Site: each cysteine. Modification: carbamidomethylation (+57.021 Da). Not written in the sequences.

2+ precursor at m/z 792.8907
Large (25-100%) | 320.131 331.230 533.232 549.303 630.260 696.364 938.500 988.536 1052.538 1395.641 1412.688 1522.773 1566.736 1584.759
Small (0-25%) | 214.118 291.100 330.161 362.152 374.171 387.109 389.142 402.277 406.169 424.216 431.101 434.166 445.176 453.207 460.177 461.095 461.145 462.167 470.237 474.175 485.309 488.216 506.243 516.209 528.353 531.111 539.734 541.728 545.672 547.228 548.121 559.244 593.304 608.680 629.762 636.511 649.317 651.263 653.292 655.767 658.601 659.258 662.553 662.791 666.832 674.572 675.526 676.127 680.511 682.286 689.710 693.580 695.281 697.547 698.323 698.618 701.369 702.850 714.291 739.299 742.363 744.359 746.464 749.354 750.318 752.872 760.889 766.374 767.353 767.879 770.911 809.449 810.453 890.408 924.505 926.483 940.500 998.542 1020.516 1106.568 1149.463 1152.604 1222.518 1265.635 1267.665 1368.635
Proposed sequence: TAM[Oxidation]NVNEIFM[Oxidation]AIAK (fair, 75%); TSMNVNEIFM[Oxidation]AIAK (speculative, 25%)
The evidence is split between these peptides.
Precursor neutral mass: 1583.767 Da
Interpreted peaks (best match): {"320.131": "b3", "331.230": "y3", "402.277": "y4", "406.169": "a4", "434.166": "b4", "516.209": "b5-NH3", "533.232": "b5", "549.303": "y5", "630.260": "b6-NH3", "696.364": "y6", "698.323": "y12-NH3²⁺", "742.363": "y13²⁺", "760.889": "precursor-CH4SO²⁺", "809.449": "y7", "810.453": "y7 M+1", "938.500": "y8", "988.536": "y9-CH4SO", "1052.538": "y9", "1265.635": "y11", "1395.641": "y12-NH3", "1412.688": "y12", "1584.759": "precursor"}

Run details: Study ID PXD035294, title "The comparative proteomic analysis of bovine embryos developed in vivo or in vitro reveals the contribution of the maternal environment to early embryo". Sample source (organism): Bos taurus. Sample details: material: pool of 4 embryos; time: 8-12 cell stage. Enzyme: trypsin. Spectra were acquired on timsTOF.